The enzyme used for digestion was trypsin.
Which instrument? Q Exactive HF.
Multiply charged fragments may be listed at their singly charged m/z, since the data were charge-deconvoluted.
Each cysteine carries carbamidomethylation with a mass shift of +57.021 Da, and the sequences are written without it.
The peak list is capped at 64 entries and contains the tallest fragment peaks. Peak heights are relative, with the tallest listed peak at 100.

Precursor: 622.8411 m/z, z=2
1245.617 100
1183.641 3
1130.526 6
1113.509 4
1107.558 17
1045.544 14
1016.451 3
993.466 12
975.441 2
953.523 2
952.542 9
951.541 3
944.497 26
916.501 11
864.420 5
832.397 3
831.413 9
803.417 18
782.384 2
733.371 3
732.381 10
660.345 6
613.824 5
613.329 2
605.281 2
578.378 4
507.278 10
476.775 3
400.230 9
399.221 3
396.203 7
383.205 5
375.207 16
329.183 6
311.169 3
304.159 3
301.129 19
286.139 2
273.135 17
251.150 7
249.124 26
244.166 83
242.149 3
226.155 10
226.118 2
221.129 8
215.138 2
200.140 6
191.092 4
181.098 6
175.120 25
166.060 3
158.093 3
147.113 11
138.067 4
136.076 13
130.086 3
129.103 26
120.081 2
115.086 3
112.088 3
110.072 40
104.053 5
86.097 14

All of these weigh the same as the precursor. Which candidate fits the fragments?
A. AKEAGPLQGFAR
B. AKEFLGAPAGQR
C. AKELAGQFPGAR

AKELAGQFPGAR, labeled C. The b and y ions that match come to 5 for A, 5 for B and 8 for C.

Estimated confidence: 99%
Fragment annotation:
m/z 175.120: y1
m/z 803.417: y8
m/z 86.097: imm L/I
m/z 1045.544: y10
m/z 916.501: y9
m/z 732.381: y7
m/z 400.230: y4
m/z 200.140: b2
m/z 329.183: b3
m/z 383.205: y4-NH3
m/z 158.093: y1-NH3
m/z 112.088: imm R-NH3
m/z 311.169: b3-H2O
m/z 120.081: imm F